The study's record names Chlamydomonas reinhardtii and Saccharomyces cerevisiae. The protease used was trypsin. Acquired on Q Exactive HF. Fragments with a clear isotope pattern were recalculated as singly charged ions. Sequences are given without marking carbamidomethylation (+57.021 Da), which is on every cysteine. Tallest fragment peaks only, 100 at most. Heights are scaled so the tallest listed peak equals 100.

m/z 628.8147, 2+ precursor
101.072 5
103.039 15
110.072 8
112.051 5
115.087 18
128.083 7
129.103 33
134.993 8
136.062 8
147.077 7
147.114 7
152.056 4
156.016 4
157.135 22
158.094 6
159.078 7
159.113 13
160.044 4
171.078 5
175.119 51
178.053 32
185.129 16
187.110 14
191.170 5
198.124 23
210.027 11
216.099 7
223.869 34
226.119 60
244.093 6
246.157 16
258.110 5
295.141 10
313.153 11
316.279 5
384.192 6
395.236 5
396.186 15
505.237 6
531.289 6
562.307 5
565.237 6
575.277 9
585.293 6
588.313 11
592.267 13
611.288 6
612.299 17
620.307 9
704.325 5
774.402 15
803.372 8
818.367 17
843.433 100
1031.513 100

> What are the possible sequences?
PQSTPSQEVQR - 0.99

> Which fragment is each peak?
101.072 (imm(Q)); 158.094 (y1-17); 175.119 (y1); 198.124 (a2); 216.099 (int. QS); 226.119 (b2); 258.110 (int. QE); 295.141 (b3-18); 313.153 (b3); 396.186 (b4-18); 531.289 (y4); 620.307 (p-17^2); 843.433 (y7); 1031.513 (y9)

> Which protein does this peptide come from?
Putative oligopeptide transporter YGL114W (YGL114W, P53134, Saccharomyces cerevisiae), residues 2 to 12.